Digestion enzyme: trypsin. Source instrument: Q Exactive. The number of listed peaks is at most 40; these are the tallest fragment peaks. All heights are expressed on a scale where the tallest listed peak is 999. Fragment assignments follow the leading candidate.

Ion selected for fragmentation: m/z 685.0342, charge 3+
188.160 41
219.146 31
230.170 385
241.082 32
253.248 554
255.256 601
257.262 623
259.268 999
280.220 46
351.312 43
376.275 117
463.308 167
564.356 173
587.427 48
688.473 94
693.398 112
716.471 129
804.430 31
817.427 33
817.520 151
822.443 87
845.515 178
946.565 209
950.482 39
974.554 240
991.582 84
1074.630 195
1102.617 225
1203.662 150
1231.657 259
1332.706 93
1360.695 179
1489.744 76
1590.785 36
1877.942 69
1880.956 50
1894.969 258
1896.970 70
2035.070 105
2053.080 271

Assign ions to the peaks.
mz,ion
376.275,y1
463.308,y2
564.356,y3
693.398,y4
822.443,y5
587.427,b1
716.471,b2
845.515,b3
974.554,b4
1102.617,b5
1231.657,b6
1360.695,b7
1489.744,b8
1590.785,b9
804.430,y5-H2O
688.473,a2
817.520,a3
946.565,a4
1203.662,a6
1332.706,a7
2053.080,p
230.170,intact tag

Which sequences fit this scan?
[+229.1629]-K[+229.1629]EEEQEEETSK[+229.1629] (confident, 99%)

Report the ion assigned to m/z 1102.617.
You are looking at b5 at m/z 1102.617, which corresponds to the first 5 residues (KEEEQ), charge 1+.

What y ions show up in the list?
y1, y2, y3, y4 and y5.

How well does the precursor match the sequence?
The error is -1.1 ppm relative to the theoretical m/z of 685.0350.